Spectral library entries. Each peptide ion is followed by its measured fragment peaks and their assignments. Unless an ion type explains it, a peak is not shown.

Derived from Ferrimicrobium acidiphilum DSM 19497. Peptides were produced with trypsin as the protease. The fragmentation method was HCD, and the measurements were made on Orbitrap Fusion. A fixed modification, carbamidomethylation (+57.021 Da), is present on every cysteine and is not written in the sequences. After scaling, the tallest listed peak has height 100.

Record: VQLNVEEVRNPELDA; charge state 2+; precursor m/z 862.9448
200.14: 3.9 <a2>
205.08: 5.6 <y2>
211.11: 18.8 <b2-NH3>
227.10: 5.7 <internal PE>
228.13: 90.3 <b2>
229.12: 7.0 <internal VE>
318.17: 4.4 <y3>
327.20: 7.0 <internal LNV>
340.19: 4.5 <internal PEL>
341.22: 18.5 <b3>
356.19: 6.6 <internal QLN>
427.27: 4.3 <a4>
438.24: 11.6 <b4-NH3>
455.26: 16.8 <b4>
497.25: 4.1 <internal RNPE>
526.33: 5.8 <a5>
537.31: 8.6 <b5-NH3>
544.26: 18.3 <y5>
554.33: 15.9 <b5>
591.32: 4.7 <b10²⁺>
658.30: 5.2 <y6>
695.86: 5.6 <b12-NH3²⁺>
704.37: 9.5 <b12²⁺>
804.40: 4.5 <y14-H2O²⁺>
814.41: 36.9 <y7>
913.48: 29.7 <y8>
1042.52: 34.5 <y9>
1164.60: 5.4 <b10-NH3>
1171.56: 100.0 <y10>
1270.63: 39.8 <y11>
1367.64: 9.2 <y12-NH3>
1384.67: 73.7 <y12>
1390.69: 3.6 <b12-NH3>
1407.72: 19.0 <b12>
1408.71: 23.3 <b12 isotope>
1479.74: 3.7 <y13-H2O>
1480.73: 5.9 <y13-NH3>
1497.75: 91.6 <y13>
1520.80: 4.4 <b13>
Confidence: high

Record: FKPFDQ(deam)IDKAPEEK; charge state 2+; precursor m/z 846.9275
147.11: 2.5 <y1>
217.13: 4.6 <internal PF-CO>
245.13: 3.0 <internal PF>
258.15: 4.2 <y2-H2O>
276.17: 14.9 <b2>
360.16: 5.6 <internal PFD>
489.20: 3.8 <internal PFDQ(deam)>
502.25: 20.7 <y4>
552.28: 4.5 <b9-NH3²⁺>
573.29: 8.2 <y5>
602.29: 6.7 <internal PFDQ(deam)I>
700.33: 4.6 <y12-H2O²⁺>
700.85: 5.9 <b12-NH3²⁺>
701.38: 8.9 <y6>
709.35: 98.8 <b12²⁺>
709.85: 100.0 <b12²⁺ isotope>
773.40: 8.6 <y13²⁺>
816.41: 10.0 <y7>
929.49: 5.9 <y8>
1173.57: 14.7 <y10>
1191.59: 6.4 <b10>
1320.64: 6.6 <y11>
1417.69: 58.0 <b12>
Confidence: high

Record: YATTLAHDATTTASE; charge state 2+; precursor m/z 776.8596
136.08: 31.3 <imm Y>
148.06: 34.0 <y1>
159.08: 9.4 <internal AS>
173.09: 5.8 <internal AT>
207.11: 24.1 <a2>
217.08: 15.8 <y2-H2O>
235.09: 100.0 <y2>
288.12: 15.6 <y3-H2O>
306.13: 12.6 <y3>
336.16: 9.7 <b3>
407.18: 9.6 <y4>
514.25: 14.5 <b10-H2O²⁺>
523.25: 13.9 <b10²⁺>
564.78: 12.5 <b11-H2O²⁺>
615.30: 35.1 <b12-H2O²⁺>
758.38: 16.3 <b7>
767.85: 8.5 <precursor-H2O²⁺>
873.42: 27.2 <b8>
944.45: 44.2 <b9>
1027.49: 24.4 <b10-H2O>
1045.50: 34.2 <b10>
1128.54: 33.9 <b11-H2O>
1146.56: 22.1 <b11>
1219.59: 10.9 <a12>
1229.59: 51.4 <b12-H2O>
1247.59: 15.6 <b12>
1300.62: 40.0 <b13-H2O>
1318.62: 39.5 <b13>
Confidence: high

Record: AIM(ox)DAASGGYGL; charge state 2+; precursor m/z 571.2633
132.10: 57.1 <y1>
136.08: 100.0 <imm Y>
157.13: 15.0 <a2>
185.13: 11.1 <b2>
189.12: 80.8 <y2>
193.10: 9.0 <internal GY-CO>
221.09: 13.1 <internal GY>
263.07: 10.1 <internal M(ox)D>
332.16: 13.1 <b3>
334.11: 16.9 <internal M(ox)DA>
352.19: 23.5 <y3>
365.15: 9.3 <internal SGGY>
405.14: 16.8 <internal M(ox)DAA>
447.19: 12.1 <b4>
490.24: 9.8 <a5>
518.23: 27.1 <b5>
525.27: 12.1 <b6-CH4SO>
553.26: 11.1 <y6>
589.27: 21.0 <b6>
772.33: 23.3 <b9-H2O>
790.34: 44.8 <b9>
Confidence: high